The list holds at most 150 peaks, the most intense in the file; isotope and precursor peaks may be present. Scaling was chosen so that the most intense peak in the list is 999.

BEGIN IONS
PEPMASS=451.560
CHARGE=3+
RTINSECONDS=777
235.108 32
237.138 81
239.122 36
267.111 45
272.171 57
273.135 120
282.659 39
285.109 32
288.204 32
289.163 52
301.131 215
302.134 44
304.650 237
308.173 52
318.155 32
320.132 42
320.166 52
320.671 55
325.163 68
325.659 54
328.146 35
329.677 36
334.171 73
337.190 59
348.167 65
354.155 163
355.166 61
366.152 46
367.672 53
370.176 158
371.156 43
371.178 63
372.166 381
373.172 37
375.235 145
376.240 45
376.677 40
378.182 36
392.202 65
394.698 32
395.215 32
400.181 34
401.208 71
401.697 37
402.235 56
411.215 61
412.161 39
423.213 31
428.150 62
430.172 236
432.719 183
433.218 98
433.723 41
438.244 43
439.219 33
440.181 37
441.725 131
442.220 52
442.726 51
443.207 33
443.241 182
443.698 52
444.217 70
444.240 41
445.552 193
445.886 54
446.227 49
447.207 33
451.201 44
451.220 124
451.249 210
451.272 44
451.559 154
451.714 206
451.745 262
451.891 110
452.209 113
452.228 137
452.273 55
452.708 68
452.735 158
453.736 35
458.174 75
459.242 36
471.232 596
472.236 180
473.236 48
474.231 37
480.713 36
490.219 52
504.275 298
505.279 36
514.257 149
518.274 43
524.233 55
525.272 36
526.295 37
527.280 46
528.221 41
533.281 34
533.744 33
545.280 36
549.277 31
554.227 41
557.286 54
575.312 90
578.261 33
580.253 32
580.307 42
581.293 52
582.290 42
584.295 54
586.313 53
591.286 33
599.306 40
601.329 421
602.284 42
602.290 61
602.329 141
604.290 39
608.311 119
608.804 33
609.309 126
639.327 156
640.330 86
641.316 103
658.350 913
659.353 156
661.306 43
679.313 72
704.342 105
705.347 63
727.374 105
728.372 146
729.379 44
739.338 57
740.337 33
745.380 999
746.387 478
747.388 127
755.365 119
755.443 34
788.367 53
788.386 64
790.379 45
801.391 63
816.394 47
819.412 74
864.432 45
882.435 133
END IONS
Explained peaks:
y2 288.204
y3 375.235
y4 504.275
y5 601.329
y6 658.350
y6 2+ 329.677
y7 745.380
y8 882.435
y8 2+ 441.725
y11 2+ 608.311
b2 301.131
b3 372.166
b4 471.232
b5 2+ 304.650
b6 2+ 348.167
b7 2+ 376.677
y5-NH3 584.295
y6-NH3 641.316
y6-H2O 2+ 320.671
y7-H2O 727.374
y8-H2O 864.432
y8-H2O 2+ 432.719
y11-H2O 2+ 599.306
b3-H2O 354.155
b7-H2O 2+ 367.672
b9-H2O 2+ 480.713
b10-H2O 2+ 524.233
a2 273.135
a4 443.241
precursor-H2O 3+ 445.552
precursor 3+ 451.559
internal YA 235.108
internal AVH 308.173
internal SGPE 371.156
b2 isotope 302.134
b3 isotope 373.172
y3 isotope 376.240
y8-H2O 2+ isotope 433.218
y8-H2O 2+ 2nd isotope 433.723
a4 isotope 444.240
precursor-H2O 3+ isotope 445.886
precursor 3+ isotope 451.891
precursor 3+ 2nd isotope 452.228
b4 isotope 472.236
b4 2nd isotope 473.236
y4 isotope 505.279
y5 isotope 602.329
y6 isotope 659.353
y7 isotope 746.387
y7 2nd isotope 747.388
Possible peptides: {"HYAVHSGPESLR": 0.99}
Modified residues: none; Elemental formula: C59H89N19O18; Calculated mass: 1351.6633 Da; Intensity explained: 56%; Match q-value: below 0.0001; Residues the ladder does not order: L11-R12

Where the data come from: Sample organism: Flavobacterium sp. F52. Experimental condition: strain: DSM2064 (UW101); material: whole cells; medium: minimal A medium with xyloglucan. Proteolysis: trypsin. Spectra were acquired on Orbitrap Fusion.